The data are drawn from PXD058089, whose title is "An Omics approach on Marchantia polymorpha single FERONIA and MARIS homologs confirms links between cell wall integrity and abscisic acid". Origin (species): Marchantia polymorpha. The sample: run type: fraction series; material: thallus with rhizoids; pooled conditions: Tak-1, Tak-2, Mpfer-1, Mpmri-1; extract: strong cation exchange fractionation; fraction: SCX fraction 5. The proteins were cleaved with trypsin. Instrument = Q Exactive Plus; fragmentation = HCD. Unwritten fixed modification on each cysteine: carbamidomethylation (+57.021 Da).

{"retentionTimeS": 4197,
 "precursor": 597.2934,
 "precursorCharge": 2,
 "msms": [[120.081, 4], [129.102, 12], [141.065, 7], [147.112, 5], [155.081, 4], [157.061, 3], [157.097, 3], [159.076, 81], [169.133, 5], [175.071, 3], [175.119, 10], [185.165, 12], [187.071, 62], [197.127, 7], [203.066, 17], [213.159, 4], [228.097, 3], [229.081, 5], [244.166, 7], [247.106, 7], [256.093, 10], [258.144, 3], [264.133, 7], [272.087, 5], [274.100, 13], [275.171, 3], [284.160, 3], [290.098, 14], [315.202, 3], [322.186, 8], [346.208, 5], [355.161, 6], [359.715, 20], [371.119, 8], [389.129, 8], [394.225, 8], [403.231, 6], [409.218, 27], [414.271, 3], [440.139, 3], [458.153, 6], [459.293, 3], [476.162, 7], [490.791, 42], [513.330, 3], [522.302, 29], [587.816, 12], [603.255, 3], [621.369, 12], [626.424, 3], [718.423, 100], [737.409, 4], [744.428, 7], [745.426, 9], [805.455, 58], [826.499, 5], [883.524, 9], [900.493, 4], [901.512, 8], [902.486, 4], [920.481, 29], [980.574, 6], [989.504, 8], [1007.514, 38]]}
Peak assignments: y(1) +R 175.119 | y(2) +F 322.186 | y(3) +S 409.218 | y(4) +L 522.302 | y(5) +V 621.369 | y(6) +P 718.423 | y(6)^2 359.715 | y(7) +S 805.455 | y(7)^2 403.231 | y(8) +D 920.481 | y(9) +S 1007.514 | b(2) +DA 187.071 | b(3) +S 274.100 | b(4) +D 389.129 | b(5) +S 476.162 | y(7)-H2O^2 394.225 | y(9)-H2O 989.504 | b(3)-H2O 256.093 | b(4)-H2O 371.119 | b(5)-H2O 458.153 | a(2) 159.076 | internal-PV-CO 169.133 | internal-SD-CO 175.071 | internal-VL-CO 185.165 | internal-PV 197.127 | internal-SD 203.066 | internal-VL 213.159 | internal-SDS-H2O 272.087 | internal-SPV 284.160 | internal-SDS 290.098 | immonium F 120.081
Likeliest peptide: DASDSPVLSFR (99%)
Modifications: none
Formula: C51H80N14O19
Mass error: -0.1 ppm
Bond coverage: 9 of 10
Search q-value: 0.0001
Source protein: Tubby C-terminal domain-containing protein (AXG93_2752s1430, A0A176VTM1)
Residues: 143-153
Observed mass: 1192.572 Da
Order not shown by the fragments: D1-A2